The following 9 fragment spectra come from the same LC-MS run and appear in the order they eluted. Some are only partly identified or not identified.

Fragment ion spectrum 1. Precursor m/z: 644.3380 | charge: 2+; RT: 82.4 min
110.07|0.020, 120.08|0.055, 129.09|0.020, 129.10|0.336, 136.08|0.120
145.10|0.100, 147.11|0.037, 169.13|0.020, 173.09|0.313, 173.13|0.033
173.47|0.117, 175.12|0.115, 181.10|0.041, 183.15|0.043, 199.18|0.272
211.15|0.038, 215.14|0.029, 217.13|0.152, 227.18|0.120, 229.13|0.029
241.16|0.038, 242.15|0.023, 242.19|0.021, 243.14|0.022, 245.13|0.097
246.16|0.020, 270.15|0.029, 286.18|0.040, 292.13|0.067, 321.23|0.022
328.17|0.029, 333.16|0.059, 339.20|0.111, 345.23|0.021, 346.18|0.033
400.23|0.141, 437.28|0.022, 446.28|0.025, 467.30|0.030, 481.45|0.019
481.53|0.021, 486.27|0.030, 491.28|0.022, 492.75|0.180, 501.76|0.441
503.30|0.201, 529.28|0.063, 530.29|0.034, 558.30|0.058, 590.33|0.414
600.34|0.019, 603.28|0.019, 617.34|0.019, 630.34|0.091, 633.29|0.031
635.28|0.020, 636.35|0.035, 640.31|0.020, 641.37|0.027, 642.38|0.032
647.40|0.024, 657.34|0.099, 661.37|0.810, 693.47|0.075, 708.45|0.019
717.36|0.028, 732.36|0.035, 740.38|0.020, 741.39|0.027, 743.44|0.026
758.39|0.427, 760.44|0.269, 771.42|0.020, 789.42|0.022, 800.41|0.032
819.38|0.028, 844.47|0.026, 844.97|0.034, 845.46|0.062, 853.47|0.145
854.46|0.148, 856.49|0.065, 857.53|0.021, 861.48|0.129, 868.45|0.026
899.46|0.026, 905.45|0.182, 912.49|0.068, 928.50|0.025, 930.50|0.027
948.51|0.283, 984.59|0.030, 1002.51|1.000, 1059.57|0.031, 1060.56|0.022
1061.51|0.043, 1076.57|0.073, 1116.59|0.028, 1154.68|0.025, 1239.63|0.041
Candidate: TAIPFTQEPQR
Probability: 0.99
Modified residues: none
Chemical formula: C57H90N16O18
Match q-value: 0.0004
Protein's organism: Homo sapiens
Precursor neutral mass: 1286.661 Da
Ions assigned: immonium F = 120.08; a2 = 145.10; b2 = 173.09; y1 = 175.12; b3 = 286.18; internal PFT-H2O = 328.17; internal PFT = 346.18; y3 = 400.23; y8-H2O²⁺ = 492.75; y8²⁺ = 501.76; y4 = 529.28; y9²⁺ = 558.30; internal PFTQE = 603.28; y5-NH3 = 640.31; y5 = 657.34; y6-H2O = 740.38; y6 = 758.39; y7 = 905.45; y8 = 1002.51
Further peaks fit a co-eluting peptide: IIKPLQYQSTVASGTVAR (3+, m/z 644.70): b2 = 227.18; y2 = 246.16; y3 = 345.23; y4 = 446.28; y5 = 503.30; y6 = 590.33; y7 = 661.37; b6 = 693.47; y8 = 760.44; y9 = 861.48; y10 = 948.51; y11 = 1076.57; y12 = 1239.63

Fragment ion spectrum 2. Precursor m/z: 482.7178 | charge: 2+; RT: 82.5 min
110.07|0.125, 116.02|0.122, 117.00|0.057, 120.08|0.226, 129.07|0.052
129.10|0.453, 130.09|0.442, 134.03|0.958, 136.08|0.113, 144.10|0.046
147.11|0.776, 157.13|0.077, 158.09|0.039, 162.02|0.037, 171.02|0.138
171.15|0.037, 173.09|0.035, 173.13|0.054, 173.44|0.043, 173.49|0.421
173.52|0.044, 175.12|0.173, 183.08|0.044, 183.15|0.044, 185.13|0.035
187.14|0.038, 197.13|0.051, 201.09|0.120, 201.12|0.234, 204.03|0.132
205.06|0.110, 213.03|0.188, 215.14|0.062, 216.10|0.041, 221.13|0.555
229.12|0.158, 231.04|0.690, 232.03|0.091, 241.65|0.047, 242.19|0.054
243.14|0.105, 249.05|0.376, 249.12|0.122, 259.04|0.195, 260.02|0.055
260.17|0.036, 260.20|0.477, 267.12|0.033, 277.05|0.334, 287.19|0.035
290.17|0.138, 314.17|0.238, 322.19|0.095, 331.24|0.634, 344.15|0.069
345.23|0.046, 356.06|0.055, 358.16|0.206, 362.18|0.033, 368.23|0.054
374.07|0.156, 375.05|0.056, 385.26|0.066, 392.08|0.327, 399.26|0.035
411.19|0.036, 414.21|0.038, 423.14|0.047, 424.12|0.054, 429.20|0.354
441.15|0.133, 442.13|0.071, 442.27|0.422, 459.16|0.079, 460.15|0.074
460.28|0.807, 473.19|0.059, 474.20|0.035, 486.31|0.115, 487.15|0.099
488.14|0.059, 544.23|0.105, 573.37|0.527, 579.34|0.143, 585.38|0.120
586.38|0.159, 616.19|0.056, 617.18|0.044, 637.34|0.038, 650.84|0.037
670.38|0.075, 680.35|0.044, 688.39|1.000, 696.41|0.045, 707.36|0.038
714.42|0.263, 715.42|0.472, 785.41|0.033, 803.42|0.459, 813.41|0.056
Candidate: C[Carboxymethyl]DDLEALK
Probability: 0.99
Modified residues: carboxymethylation on C1
Chemical formula: C39H65N9O17S
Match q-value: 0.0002
Protein's organism: Homo sapiens
Precursor neutral mass: 963.421 Da
Ions assigned: y1-H2O = 129.10; y1-NH3 = 130.09; a1 = 134.03; y1 = 147.11; internal AL-CO = 157.13; internal EA-CO = 173.09; internal EA-H2O = 183.08; internal AL = 185.13; internal EA = 201.09; internal DL-CO = 201.12; internal LE-CO = 215.14; internal DL = 229.12; y2-H2O = 242.19; internal LE = 243.14; a2 = 249.05; b2-H2O = 259.04; y2 = 260.20; b2 = 277.05; y5²⁺ = 287.19; internal LEA = 314.17; y3 = 331.24; internal DDL = 344.15; internal DLE = 358.16; b3-H2O = 374.07; b3 = 392.08; internal DLEA = 429.20; y4-H2O = 442.27; y4 = 460.28; internal DDLE = 473.19; b4-H2O = 487.15; y5 = 573.37; b5-H2O = 616.19; y6-H2O = 670.38; y6 = 688.39; y7-H2O = 785.41; y7 = 803.42
Further peaks fit a co-eluting peptide: TFEVTPIR (2+, m/z 481.77): y1 = 175.12; b2 = 249.12; y3 = 385.26; y4 = 486.31; y5 = 585.38; y6 = 714.42

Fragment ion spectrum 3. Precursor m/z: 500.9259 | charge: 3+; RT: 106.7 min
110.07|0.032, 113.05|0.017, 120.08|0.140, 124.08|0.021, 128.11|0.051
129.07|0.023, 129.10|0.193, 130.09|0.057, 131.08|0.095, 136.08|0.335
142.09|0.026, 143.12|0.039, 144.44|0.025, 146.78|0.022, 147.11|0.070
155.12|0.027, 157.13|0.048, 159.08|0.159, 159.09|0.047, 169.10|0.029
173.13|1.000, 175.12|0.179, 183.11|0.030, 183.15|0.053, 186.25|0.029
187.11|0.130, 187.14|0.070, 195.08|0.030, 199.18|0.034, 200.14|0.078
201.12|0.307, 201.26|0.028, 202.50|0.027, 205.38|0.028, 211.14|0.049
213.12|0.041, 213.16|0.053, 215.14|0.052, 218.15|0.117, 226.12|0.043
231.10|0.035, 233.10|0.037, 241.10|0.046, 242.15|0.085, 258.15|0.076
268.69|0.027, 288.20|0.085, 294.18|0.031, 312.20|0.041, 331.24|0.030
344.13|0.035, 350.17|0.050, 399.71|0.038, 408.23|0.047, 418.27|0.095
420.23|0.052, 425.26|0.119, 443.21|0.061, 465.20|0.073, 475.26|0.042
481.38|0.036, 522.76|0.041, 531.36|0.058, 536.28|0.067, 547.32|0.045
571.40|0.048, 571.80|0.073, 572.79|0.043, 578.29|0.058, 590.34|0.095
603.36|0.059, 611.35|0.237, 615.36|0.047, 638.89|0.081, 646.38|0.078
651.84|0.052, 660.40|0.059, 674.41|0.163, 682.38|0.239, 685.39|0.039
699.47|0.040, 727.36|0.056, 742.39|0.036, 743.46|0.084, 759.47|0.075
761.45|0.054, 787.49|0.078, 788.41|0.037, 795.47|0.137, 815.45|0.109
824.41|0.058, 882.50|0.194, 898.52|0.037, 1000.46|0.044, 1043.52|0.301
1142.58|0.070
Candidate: TVSAVC[Carboxymethyl]SLAWHIR
Probability: 0.99
Modified residues: carboxymethylation on C6
Chemical formula: C66H105N19O19S
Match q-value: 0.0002
Precursor neutral mass: 1499.756 Da
Ions assigned: immonium H = 110.07; immonium W = 159.09; a2 = 173.13; y1 = 175.12; b2-H2O = 183.11; b2 = 201.12; internal VSA = 258.15; y2 = 288.20; y3-NH3 = 408.23; y3 = 425.26; y9²⁺ = 571.80; y4 = 611.35; y5 = 682.38; y6 = 795.47; y7 = 882.50; y8 = 1043.52; y9 = 1142.58

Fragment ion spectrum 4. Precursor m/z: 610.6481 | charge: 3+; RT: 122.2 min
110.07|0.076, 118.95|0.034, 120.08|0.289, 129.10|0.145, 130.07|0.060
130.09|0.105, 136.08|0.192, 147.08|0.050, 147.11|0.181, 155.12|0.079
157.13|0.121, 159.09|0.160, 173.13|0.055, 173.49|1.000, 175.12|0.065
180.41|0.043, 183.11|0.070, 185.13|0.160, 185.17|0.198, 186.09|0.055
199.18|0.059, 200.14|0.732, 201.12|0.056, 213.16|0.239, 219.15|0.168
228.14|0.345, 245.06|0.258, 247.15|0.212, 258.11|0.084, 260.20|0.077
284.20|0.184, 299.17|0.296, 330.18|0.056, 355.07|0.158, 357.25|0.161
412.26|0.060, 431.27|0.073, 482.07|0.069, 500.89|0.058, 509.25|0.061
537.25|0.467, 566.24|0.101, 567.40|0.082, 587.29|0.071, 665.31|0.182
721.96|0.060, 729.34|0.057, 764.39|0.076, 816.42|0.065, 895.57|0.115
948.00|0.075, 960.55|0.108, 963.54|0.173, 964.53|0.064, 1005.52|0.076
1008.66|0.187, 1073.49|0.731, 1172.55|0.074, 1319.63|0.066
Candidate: NIAIVFVPC[Carboxymethyl]GHLVTC[Carboxymethyl]K
Probability: 0.90
Modified residues: carboxymethylation on C9 and carboxymethylation on C15
Chemical formula: C82H132N20O23S2
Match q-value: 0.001
Protein's organism: Homo sapiens
Precursor neutral mass: 1828.922 Da
Ions assigned: immonium H = 110.07; immonium F = 120.08; y1-H2O = 129.10; y1-NH3 = 130.09; y1 = 147.11; a2 = 200.14; b2 = 228.14; internal AIV = 284.20; b3 = 299.17; b4 = 412.26; internal AIVF = 431.27; y9²⁺ = 537.25; internal PC[Carboxymethyl]GHL = 566.24; internal PC[Carboxymethyl]GHLV = 665.31; y9 = 1073.49; y10 = 1172.55; y11 = 1319.63

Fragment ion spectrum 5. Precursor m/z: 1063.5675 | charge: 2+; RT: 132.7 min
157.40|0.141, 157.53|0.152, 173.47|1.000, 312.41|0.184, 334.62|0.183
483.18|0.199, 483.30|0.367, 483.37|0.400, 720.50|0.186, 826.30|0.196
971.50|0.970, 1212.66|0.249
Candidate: TLSLSGNQLGALPPQLC[Carboxymethyl]SLR
Probability: 0.60
Precursor neutral mass: 2125.120 Da
Ions assigned: b10 = 971.50; y11 = 1212.66

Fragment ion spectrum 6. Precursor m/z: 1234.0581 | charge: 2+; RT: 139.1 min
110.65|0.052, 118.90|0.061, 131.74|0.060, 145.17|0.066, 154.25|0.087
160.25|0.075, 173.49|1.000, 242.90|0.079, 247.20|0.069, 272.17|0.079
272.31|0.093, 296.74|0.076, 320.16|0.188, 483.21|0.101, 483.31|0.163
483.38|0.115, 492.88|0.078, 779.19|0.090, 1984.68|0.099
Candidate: TAFLAEDFNPEEINLDC[Carboxymethyl]TNPR
Probability: 0.60
Precursor neutral mass: 2466.102 Da
Ions assigned: y2 = 272.17; b3 = 320.16

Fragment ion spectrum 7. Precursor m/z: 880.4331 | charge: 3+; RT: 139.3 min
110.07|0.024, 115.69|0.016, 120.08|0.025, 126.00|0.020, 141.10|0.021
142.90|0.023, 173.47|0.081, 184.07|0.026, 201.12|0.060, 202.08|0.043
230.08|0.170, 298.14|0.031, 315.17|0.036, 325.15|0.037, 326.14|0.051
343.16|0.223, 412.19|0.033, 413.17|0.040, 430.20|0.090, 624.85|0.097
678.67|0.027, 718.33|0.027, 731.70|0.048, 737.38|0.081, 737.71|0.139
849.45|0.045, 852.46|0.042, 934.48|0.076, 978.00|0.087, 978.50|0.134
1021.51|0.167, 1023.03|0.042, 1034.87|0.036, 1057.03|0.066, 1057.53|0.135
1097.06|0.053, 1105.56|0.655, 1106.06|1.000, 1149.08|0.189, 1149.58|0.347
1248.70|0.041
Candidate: NDLSPASSGNAVYDFFIGRELNPR
Probability: 0.90
Modified residues: none
Chemical formula: C116H175N33O38
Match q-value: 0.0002
Protein's organism: Homo sapiens
Precursor neutral mass: 2638.277 Da
Ions assigned: immonium F = 120.08; internal LS = 201.12; a2 = 202.08; b2 = 230.08; a3 = 315.17; b3-H2O = 325.15; b3-NH3 = 326.14; b3 = 343.16; b4-H2O = 412.19; b4-NH3 = 413.17; b4 = 430.20; y10²⁺ = 624.85; y16²⁺ = 934.48; y17²⁺ = 978.00; y17²⁺+i = 978.50; y18²⁺ = 1021.51; y19²⁺ = 1057.03; y19²⁺+i = 1057.53; y20²⁺ = 1105.56; y20²⁺+i = 1106.06; y21²⁺ = 1149.08; y21²⁺+i = 1149.58

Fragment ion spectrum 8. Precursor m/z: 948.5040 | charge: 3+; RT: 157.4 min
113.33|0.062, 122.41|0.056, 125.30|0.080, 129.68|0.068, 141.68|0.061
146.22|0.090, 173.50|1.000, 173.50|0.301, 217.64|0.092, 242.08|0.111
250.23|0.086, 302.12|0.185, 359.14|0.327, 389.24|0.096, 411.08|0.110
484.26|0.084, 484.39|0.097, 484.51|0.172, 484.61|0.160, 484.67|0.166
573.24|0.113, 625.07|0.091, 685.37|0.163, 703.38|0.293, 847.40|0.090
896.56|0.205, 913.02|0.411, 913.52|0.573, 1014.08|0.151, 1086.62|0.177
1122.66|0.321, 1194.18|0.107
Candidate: DWGVDVFTVPGKGYSLPEPIQLLNAK
Probability: 0.90
Modified residues: none
Chemical formula: C133H203N31O38
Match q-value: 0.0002
Protein's organism: Escherichia coli
Precursor neutral mass: 2842.490 Da
Ions assigned: b2 = 302.12; b3 = 359.14; b5 = 573.24; y8 = 896.56; y17²⁺ = 913.02; y17²⁺+i = 913.52; y20²⁺ = 1086.62; y10 = 1122.66

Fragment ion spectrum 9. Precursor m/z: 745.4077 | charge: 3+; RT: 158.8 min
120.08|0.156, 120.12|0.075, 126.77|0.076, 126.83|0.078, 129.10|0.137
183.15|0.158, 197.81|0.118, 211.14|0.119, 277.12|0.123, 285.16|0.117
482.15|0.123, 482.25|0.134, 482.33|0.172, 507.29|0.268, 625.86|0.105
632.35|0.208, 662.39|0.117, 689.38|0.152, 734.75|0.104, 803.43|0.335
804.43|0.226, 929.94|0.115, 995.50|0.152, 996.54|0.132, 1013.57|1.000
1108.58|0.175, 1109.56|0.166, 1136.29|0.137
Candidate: AKFDGIFESLLPINGLLSGDK
Probability: 0.90
Modified residues: none
Chemical formula: C103H164N24O31
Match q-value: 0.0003
Protein's organism: Homo sapiens
Precursor neutral mass: 2233.201 Da
Ions assigned: immonium F = 120.08; y1-H2O = 129.10; internal LP-CO = 183.15; internal LP = 211.14; internal FE = 277.12; internal ING = 285.16; y10²⁺ = 507.29; y6 = 632.35; y7 = 689.38; y8 = 803.43; b9 = 995.50; y10-NH3 = 996.54; y10 = 1013.57; b10 = 1108.58

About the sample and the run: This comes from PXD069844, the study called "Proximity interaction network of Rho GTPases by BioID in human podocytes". Sample source (organism): Homo sapiens. Sample details: material: immortalized podocytes, streptavidin pulldown; treatment: BioID bait Rac1; genotype: wild type. The proteins underwent trypsin digestion. Measurements were performed with Orbitrap Fusion as the instrument.